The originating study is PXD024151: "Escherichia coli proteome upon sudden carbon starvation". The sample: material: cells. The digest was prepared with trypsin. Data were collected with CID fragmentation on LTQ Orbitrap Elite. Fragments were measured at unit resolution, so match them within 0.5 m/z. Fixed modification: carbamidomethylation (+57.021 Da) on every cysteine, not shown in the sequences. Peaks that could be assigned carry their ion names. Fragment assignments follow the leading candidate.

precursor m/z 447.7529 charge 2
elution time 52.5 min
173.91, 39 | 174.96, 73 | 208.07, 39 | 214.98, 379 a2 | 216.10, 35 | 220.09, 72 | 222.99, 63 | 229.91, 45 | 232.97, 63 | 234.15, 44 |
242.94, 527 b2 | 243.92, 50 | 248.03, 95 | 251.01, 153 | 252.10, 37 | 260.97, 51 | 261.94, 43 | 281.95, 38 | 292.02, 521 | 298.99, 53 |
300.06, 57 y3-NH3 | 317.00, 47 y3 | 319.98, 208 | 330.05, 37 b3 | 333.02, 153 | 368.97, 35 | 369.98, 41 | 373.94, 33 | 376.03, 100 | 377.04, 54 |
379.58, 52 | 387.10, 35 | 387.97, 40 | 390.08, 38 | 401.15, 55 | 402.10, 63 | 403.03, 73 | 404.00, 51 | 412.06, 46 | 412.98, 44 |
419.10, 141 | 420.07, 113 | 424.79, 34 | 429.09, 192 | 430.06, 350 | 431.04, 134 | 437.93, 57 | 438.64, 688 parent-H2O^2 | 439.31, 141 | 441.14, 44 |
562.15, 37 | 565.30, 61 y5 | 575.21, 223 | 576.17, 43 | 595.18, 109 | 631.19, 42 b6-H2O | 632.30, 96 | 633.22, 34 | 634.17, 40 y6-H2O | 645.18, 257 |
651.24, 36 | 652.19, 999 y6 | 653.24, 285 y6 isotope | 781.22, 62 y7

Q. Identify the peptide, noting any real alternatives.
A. LESTFAVK
ID confidence: 95%
Could also be: none in contention

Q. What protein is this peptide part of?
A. Nuclease SbcCD subunit C (sbcC, P13458), residues 1041 to 1048.

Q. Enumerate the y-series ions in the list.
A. y3, y5, y6 and y7.

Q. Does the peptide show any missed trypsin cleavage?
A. No.